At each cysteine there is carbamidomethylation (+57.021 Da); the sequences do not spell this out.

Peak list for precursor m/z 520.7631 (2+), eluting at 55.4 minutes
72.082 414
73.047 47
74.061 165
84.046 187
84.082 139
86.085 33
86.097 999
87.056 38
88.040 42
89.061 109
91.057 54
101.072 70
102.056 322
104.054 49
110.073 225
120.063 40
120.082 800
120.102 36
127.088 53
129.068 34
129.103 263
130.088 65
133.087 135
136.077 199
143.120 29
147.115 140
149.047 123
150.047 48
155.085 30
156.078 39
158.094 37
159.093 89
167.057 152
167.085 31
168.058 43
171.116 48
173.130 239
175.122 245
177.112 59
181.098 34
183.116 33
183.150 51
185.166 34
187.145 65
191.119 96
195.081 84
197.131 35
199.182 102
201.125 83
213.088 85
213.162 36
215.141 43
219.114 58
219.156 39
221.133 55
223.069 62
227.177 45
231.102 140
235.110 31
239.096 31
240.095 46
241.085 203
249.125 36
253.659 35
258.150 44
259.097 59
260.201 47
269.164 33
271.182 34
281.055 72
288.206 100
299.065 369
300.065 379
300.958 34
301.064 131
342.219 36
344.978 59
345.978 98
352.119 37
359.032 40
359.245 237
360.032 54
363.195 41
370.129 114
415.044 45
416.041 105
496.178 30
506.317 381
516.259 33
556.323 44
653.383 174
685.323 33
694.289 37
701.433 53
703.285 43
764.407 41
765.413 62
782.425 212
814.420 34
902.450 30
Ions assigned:
175.122 → y1 +R
288.206 → y2 +L
359.245 → y3 +A
506.317 → y4 +F
253.659 → y4^2
653.383 → y5 +F
782.425 → y6 +E
259.097 → b2 +EE
158.094 → y1-17
271.182 → y2-17
342.219 → y3-17
764.407 → y6-18
765.413 → y6-17
241.085 → b2-18
370.129 → b3-18
102.056 → a1
231.102 → a2
84.046 → immonium E-18
86.097 → immonium L/I
120.082 → immonium F
Possible identities:
- EEEFFALR (near certain, 99%)
Chemical formula: C48H69N11O15
Calculated monoisotopic mass: 1039.4975 Da
Share of listed intensity explained: 41%
Backbone bonds with an ion: 6 of 7
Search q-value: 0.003
From protein: Proliferation marker protein Ki-67 (MKI67, P46013)
Location: 1521-1528
Order not fixed by the main ion series: none

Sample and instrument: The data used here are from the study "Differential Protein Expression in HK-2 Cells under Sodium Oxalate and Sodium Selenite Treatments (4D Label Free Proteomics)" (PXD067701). The specimen is from Homo sapiens. Experimental condition: strain: HK-2; material: cells. enzyme=trypsin. The instrument was Q Exactive, and the fragmentation method was HCD.